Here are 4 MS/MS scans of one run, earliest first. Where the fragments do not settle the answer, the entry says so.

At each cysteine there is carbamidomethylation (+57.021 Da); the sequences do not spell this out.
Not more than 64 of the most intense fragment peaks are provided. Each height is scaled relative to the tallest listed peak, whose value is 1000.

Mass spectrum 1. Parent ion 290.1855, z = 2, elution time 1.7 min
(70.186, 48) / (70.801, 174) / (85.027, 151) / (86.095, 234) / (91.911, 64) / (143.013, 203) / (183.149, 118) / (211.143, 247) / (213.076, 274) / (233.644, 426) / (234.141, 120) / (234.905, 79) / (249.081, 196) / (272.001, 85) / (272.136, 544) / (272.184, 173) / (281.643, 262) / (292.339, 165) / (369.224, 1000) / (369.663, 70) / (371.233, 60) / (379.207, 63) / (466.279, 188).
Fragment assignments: no ion series assigned
Best match: no reliable match
Observed mass: 578.356 Da

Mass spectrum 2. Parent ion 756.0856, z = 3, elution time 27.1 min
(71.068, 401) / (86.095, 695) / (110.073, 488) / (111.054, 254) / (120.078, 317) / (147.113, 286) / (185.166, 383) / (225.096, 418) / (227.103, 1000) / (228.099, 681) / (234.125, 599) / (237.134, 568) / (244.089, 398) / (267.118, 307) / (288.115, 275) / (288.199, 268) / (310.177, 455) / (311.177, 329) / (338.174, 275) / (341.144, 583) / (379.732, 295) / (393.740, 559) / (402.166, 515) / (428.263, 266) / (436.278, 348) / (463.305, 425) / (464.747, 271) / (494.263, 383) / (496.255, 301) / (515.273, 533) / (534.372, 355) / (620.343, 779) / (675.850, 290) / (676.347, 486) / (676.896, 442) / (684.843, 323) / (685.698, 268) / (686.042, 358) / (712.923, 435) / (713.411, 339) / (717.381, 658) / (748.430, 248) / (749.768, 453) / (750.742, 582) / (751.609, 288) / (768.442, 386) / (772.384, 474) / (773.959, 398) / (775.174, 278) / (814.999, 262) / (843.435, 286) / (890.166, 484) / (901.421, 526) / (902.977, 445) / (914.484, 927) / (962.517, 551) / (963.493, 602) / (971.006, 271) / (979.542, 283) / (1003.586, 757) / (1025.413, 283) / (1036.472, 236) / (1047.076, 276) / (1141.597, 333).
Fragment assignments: no ion series assigned
Best match: unassigned
Observed mass: 2265.235 Da

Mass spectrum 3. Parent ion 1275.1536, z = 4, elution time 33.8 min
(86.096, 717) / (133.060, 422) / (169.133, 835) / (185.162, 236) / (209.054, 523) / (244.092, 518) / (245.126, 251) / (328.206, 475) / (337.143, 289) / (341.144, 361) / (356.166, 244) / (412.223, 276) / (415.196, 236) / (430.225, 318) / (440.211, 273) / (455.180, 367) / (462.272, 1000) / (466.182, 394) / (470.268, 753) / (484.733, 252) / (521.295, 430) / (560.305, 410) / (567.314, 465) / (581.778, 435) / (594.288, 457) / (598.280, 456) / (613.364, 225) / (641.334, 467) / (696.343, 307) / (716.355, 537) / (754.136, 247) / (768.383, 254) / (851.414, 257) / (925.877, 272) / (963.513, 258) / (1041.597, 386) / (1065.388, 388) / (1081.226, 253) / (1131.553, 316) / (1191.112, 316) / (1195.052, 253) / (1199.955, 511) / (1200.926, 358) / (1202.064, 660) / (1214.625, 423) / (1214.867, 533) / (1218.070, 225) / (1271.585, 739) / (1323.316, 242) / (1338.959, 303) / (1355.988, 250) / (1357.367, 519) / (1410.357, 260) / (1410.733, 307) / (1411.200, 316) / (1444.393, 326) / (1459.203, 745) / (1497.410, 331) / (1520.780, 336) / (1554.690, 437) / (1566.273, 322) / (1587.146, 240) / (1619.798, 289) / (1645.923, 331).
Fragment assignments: no ion series assigned
Best match: no reliable match
Observed mass: 5096.585 Da

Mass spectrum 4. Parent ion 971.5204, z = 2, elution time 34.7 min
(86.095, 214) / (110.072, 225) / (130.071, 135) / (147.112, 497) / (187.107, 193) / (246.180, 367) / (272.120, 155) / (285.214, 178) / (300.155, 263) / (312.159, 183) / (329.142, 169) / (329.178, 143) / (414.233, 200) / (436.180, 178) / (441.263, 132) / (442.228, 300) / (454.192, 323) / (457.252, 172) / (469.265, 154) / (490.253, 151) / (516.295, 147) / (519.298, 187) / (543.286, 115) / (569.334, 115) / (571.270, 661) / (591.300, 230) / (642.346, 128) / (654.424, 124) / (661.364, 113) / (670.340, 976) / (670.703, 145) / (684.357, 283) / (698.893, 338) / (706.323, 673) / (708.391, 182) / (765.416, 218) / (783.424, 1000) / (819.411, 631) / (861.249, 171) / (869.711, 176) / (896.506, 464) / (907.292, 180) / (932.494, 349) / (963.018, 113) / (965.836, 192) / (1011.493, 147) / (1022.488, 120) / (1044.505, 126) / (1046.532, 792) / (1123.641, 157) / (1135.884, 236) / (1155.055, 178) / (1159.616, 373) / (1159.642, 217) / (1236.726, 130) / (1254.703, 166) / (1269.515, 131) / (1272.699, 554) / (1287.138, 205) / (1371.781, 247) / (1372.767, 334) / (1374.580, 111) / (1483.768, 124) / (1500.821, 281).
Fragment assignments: 86.095: imm L/I; 147.112: y1; 187.107: a2; 246.180: y2; 272.120: b3; 300.155: int(GLE); 329.142: b4; 414.233: a5; 442.228: b5; 490.253: y4; 571.270: b6; 591.300: y5; 642.346: a7; 670.340: b7; 706.323: y6; 765.416: b8-H2O; 783.424: b8; 819.411: y7; 896.506: b9; 932.494: y8; 963.018: precursor-NH3++; 1046.532: y9; 1123.641: b11; 1159.616: y10; 1236.726: b12; 1254.703: y11-H2O; 1272.699: y11; 1371.781: y12; 1483.768: y13-NH3; 1500.821: y13
Best match: DVGGLEVLINLLDTDEVK [99%]
Elemental formula: C85H144N20O31
Error: -2.3 ppm
Observed mass: 1941.026 Da

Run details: The sample was sourced from Equus caballus. Sample details: material: spermatozoa; method: reversed-phase UHPLC, positive ESI, Q-TOF, auto MS/MS, label-free. Enzyme: trypsin. Method used for fragmentation: CID.